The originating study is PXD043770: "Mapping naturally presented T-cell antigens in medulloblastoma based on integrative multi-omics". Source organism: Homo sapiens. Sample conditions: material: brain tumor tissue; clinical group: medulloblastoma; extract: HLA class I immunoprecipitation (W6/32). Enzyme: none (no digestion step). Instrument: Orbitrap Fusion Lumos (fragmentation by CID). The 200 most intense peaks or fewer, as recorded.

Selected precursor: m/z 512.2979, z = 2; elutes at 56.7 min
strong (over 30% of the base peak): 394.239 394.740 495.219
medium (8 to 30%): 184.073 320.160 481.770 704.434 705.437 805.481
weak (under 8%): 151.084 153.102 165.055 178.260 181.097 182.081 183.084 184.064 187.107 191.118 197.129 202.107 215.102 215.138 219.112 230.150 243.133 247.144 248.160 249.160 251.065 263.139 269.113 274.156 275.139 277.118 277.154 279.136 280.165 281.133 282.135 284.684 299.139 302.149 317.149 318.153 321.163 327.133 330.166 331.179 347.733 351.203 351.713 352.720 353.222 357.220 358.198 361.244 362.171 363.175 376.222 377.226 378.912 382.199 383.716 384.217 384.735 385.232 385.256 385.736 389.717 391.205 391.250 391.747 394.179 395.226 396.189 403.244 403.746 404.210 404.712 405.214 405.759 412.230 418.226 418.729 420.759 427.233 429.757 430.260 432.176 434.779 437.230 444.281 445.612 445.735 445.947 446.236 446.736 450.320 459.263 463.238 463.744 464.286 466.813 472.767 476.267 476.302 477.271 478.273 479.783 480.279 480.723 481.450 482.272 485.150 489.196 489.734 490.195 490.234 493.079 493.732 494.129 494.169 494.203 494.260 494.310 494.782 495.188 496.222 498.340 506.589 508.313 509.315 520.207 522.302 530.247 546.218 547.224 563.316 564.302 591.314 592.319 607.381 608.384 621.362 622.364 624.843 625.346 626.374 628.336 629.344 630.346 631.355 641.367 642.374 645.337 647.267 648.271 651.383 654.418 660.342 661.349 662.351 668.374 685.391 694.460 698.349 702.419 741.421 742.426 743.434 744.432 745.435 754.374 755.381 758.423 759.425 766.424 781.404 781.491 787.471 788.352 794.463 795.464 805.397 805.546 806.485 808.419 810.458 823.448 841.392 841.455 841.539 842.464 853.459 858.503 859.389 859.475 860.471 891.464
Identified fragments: 191.118: a2 | 197.129: PV internal | 215.138: IT internal | 219.112: b2 | 230.150: y2-18 | 247.144: VF internal | 248.160: y2 | 302.149: b3-18 | 320.160: b3 | 321.163: b3+i | 352.720: y6^2 | 353.222: y6^2+i | 361.244: y3 | 394.239: y7-18^2 | 394.740: y7-18^2+i | 403.244: y7^2 | 403.746: y7^2+i | 429.757: y8-18^2 | 430.260: y8-18^2+i | 508.313: y4 | 509.315: y4+i | 607.381: y5 | 608.384: y5+i | 645.337: b6-18 | 704.434: y6 | 705.437: y6+i | 758.423: b7-18 | 759.425: b7-18+i | 787.471: y7-18 | 805.481: y7 | 806.485: y7+i | 858.503: y8-18 | 859.475: b8-18 | 860.471: b8-18+i
Match: FATPVFITK
Confidence: high
Modified residues: none
Molecular formula: C51H78N10O12
Calculated monoisotopic mass: 1022.5801 Da
Intensity explained: 50%
Source protein: Solute carrier family 15 member 3 (SLC15A3, Q8IY34)
Protein's organism: Homo sapiens
Order not fixed by the main ion series: F1-A2, T8-K9